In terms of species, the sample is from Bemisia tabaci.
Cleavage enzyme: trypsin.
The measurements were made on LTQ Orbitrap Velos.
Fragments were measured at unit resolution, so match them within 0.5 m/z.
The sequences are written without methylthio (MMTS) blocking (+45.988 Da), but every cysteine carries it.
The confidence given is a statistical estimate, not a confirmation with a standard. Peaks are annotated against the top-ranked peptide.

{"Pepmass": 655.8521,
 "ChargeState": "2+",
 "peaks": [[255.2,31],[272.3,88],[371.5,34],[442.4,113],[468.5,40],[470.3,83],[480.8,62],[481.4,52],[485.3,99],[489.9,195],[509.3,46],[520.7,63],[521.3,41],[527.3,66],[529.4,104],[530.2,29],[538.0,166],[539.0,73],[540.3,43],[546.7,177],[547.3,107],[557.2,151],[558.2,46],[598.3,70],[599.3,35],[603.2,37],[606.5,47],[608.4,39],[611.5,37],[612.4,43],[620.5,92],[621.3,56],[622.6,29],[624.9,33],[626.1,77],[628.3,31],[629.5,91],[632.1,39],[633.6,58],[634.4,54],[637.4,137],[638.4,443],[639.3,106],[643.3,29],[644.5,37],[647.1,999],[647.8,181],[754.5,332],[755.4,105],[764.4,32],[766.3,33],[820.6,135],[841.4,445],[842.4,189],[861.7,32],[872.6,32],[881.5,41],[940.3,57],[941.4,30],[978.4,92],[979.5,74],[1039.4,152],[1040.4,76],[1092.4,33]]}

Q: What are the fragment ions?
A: 272.3 [y2 +PR], 485.3 [y4 +NV], 598.3 [y5 +L], 754.5 [y7 +VG], 841.4 [y8 +S], 978.4 [y9 +H], 489.9 [y9^2+], 546.7 [y10^2+ +N], 620.5 [y11^2+ +F], 470.3 [b4], 557.2 [b5 +S], 1039.4 [b10], 255.2 [y2-17], 637.4 [y6-18], 538.0 [y10-18^2+], 442.4 [a4], 529.4 [a5], 628.3 [a6], 638.4 [b6-18 or y6-17], 647.1 [prec-18^2+], 558.2 [b5 iso1], 599.3 [y5 iso1], 755.4 [y7 iso1], 842.4 [y8 iso1], 1040.4 [b10 iso1]

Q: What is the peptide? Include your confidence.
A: AFNHSVGLNVPR
Confidence: confident

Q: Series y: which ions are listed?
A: y2, y4, y5, y7, y8, y9, y10 and y11.

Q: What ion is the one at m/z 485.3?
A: m/z 485.3 corresponds to y4, i.e. the last 4 residues (NVPR), charge 1+.